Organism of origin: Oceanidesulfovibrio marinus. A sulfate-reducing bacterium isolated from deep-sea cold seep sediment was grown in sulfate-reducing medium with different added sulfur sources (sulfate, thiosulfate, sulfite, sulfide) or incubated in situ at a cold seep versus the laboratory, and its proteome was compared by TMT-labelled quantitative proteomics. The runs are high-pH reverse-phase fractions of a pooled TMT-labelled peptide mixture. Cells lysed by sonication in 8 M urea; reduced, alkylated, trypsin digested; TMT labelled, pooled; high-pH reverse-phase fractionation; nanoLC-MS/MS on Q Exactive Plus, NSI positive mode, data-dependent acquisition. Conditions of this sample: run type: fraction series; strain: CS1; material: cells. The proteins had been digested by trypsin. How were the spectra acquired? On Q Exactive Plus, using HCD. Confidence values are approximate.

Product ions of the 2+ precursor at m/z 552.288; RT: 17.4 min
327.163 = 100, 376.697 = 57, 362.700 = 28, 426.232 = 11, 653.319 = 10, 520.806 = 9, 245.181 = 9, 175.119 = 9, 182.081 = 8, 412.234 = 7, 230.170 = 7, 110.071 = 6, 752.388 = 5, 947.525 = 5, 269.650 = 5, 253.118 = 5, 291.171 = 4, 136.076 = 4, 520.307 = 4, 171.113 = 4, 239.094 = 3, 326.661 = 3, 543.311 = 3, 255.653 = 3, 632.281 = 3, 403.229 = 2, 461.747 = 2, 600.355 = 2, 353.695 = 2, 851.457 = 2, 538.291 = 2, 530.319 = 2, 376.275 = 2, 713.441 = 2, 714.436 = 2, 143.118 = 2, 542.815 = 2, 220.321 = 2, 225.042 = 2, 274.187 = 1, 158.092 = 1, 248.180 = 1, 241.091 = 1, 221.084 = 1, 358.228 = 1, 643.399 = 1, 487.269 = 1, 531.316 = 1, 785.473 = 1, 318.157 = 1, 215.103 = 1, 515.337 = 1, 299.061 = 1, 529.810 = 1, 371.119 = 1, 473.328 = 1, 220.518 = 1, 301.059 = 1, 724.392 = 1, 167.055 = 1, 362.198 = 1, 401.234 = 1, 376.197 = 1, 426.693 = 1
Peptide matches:
1. [+229.1629]-NGHDVVAY (confident)
Mods: a TMT 6/10/11-plex tag on the N-terminus | Elemental formula: C46[13C]4H75N12[15N]O15 | Explained intensity: 62% | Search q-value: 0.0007 | Protein's organism: Oceanidesulfovibrio marinus
Ions assigned:
182.081: y1
253.118: y2
401.234: b2
538.291: b3
653.319: b4
327.163: b4++
752.388: b5
376.697: b5++
851.457: b6
426.232: b6++
461.747: b7++
318.157: b4-H2O++
724.392: a5
143.118: VA-CO internal
171.113: VA internal
215.103: DV internal
110.071: H immonium
136.076: Y immonium
230.170: tag ion